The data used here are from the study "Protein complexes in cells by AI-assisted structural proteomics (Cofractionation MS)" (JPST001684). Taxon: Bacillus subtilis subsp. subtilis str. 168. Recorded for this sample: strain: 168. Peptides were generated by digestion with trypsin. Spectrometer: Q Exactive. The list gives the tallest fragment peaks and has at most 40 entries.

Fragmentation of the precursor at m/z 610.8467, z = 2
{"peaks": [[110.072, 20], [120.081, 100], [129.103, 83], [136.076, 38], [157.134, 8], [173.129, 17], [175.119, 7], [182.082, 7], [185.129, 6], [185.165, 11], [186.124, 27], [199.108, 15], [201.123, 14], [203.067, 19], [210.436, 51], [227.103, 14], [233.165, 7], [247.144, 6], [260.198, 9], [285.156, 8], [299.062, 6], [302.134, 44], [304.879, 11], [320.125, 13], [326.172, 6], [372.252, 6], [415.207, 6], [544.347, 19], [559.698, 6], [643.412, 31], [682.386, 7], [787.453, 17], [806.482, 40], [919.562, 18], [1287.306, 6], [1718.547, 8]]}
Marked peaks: 260.198 is y2 +LK, 544.347 is y5 +GQV, 643.412 is y6 +V, 806.482 is y7 +Y, 919.562 is y8 +L, 203.067 is b2 +SD, 302.134 is b3 +V, 129.103 is y1-18, 285.156 is internal VGQ, 136.076 is immonium Y
Top candidate: SDVLYVGQVLK
How sure: high
Modifications: none; Calculated mass: 1219.6812 Da; Precursor mass error: -2.0 ppm; Intensity explained: 44%; Bond coverage: 6 of 10; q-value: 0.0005; Protein: Peptidoglycan endopeptidase LytF (lytF, O07532); Residues: 272-282; Species: Bacillus subtilis; Order taken from the database: S1-D2, G7-V9, L10-K11